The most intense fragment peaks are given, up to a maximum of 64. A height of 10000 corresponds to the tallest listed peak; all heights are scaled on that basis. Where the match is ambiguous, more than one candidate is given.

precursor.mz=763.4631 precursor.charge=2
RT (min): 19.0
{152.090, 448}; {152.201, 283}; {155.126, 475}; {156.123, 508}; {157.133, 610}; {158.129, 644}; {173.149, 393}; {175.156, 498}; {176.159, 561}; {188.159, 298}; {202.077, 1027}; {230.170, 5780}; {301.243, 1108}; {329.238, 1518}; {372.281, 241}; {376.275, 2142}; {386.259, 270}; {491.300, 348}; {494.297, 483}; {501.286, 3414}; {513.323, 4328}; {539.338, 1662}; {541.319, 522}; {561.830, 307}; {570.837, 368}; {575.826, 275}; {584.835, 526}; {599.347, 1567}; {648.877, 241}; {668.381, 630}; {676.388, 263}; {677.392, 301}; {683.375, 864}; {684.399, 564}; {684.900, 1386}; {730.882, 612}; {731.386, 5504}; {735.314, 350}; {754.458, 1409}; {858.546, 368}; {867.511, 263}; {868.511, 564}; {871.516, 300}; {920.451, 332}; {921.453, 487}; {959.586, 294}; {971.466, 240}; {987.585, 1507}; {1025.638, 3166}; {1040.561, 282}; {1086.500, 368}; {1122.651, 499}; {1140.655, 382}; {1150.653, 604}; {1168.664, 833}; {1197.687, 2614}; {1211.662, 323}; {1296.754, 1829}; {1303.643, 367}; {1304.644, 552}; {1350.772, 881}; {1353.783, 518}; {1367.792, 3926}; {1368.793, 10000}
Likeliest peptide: (+229.16)-VGDK(+229.16)EYK(+229.16) (99%)
Theoretical neutral mass: 1524.9120 Da
Share of listed intensity explained: 47%
Backbone bonds with an ion: 6 of 6
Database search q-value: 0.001
Protein: DNA-binding response regulator (AOB46_08200, A0A0N0ZXA0)
Location: 148-154
Fragment annotation: 376.275 = y1, 539.338 = y2, 668.381 = y3, 1025.638 = y4, 513.323 = y4++, 1140.655 = y5, 570.837 = y5++, 1197.687 = y6, 599.347 = y6++, 329.238 = b1, 386.259 = b2, 501.286 = b3, 858.546 = b4, 987.585 = b5, 494.297 = b5++, 1150.653 = b6, 575.826 = b6++, 1122.651 = y5-H2O, 561.830 = y5-H2O++, 301.243 = a1, 959.586 = a5, 754.458 = parent-H2O++, 230.170 = tag ion

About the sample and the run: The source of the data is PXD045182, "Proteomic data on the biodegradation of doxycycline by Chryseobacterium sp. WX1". Species: Chryseobacterium sp. P567. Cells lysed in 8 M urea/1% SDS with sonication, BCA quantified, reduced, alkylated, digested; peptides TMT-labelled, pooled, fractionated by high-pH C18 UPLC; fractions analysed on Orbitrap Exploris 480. Sample details: strain: WX1; material: cells; time: 24 h; medium: doxycycline degradation medium. For digestion, trypsin was used. The spectra come from Orbitrap Exploris 480, and fragmentation was by HCD.